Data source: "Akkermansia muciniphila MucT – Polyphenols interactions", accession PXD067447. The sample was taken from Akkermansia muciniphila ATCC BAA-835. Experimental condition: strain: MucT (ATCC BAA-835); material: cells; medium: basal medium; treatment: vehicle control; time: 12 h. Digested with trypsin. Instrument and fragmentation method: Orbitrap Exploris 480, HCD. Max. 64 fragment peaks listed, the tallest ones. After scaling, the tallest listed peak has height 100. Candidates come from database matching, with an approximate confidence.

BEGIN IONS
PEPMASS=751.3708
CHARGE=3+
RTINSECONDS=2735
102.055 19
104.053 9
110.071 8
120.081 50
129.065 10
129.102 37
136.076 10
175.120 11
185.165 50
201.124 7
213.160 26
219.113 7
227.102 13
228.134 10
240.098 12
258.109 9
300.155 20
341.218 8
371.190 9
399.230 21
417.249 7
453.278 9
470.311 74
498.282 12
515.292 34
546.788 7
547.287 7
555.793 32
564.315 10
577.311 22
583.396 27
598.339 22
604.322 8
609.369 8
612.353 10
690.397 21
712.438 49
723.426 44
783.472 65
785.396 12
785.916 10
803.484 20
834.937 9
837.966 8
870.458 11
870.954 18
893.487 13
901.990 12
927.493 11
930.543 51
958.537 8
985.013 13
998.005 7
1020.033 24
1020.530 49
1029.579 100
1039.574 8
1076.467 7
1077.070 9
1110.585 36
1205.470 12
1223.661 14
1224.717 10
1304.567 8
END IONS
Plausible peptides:
* EQGMEDKFEEVFAEIPVVR - highly likely
Modified residues: none | Molecular formula: C100H154N24O33S | Monoisotopic mass: 2251.0831 Da | Explained intensity: 31% | Backbone bonds with an ion: 7 of 18 | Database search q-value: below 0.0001 | Protein match: Methylmalonyl-CoA carboxytransferase (Amuc_2034, B2UP73) | Protein's organism: Akkermansia muciniphila | Precursor neutral mass: 2251.091 Da
Fragment ions: 175.12 = y_1, 470.31 = y_4, 583.40 = y_5, 712.44 = y_6, 783.47 = y_7, 930.54 = y_8, 998.01 = y_17^2+, 258.11 = b_2, 453.28 = y_4-NH3, 240.10 = b_2-H2O, 1205.47 = b_10-H2O, 102.06 = a_1, 104.05 = immonium M, 120.08 = immonium F